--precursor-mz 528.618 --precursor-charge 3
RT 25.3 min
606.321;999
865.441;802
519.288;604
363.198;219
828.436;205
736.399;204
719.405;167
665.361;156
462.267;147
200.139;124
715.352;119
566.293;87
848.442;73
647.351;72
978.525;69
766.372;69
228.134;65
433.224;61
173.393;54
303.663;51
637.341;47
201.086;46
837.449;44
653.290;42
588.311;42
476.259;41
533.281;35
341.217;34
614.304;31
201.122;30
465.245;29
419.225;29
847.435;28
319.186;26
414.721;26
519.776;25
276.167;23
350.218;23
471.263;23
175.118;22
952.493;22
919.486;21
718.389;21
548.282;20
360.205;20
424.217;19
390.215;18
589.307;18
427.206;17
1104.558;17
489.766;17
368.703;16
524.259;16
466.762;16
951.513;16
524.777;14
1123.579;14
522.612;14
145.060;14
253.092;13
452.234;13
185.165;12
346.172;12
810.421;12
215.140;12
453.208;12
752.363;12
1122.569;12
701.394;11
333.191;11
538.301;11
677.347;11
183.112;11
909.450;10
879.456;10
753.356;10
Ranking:
- VIHDTVAEISGVSTR | very high, 99%
Bond coverage: 12 of 14 | From protein: RNA-binding protein KhpB (khpB, A0A0D8FT43) | Residues: 248-262 | Order taken from the database: V1-H3
Fragment ions:
175.118	y1
276.167	y2
363.198	y3
462.267	y4
519.288	y5
606.321	y6
303.663	y6++
719.405	y7
360.205	y7++
848.442	y8
919.486	y9
350.218	b3
465.245	b4
566.293	b5
665.361	b6
736.399	b7
368.703	b7++
865.441	b8
433.224	b8++
978.525	b9
489.766	b9++
533.281	b10++
1122.569	b11
346.172	y3-NH3
588.311	y6-H2O
701.394	y7-H2O
677.347	y13-H2O++
548.282	b5-H2O
647.351	b6-H2O
718.389	b7-H2O
847.435	b8-H2O
424.217	b8-H2O++
1104.558	b11-H2O
185.165	a2
538.301	a5
837.449	a8
522.612	parent-H2O+++
145.060	internal SG
183.112	internal TV-H2O
201.086	internal AE
201.122	internal TV
253.092	internal HD
453.208	internal HDTV
1123.579	b11 isotope
Likely co-fragmented peptide: NLLTSHGWK (2+, m/z 528.29): b2 228.134, y2 333.191, b3 341.217, y3 390.215, y5 614.304, y6 715.352, y7 828.436

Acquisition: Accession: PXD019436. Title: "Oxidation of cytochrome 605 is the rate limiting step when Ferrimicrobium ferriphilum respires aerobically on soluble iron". The material is from Ferrimicrobium acidiphilum DSM 19497. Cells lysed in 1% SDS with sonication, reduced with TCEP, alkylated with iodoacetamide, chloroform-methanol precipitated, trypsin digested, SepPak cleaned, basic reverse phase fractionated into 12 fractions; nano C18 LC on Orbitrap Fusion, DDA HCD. Recorded for this sample: run type: fraction series; strain: DSM 19497; material: cells; fraction: basic reverse phase fraction 11. Digestion: trypsin. Fragment spectra were generated by HCD and measured on Orbitrap Fusion.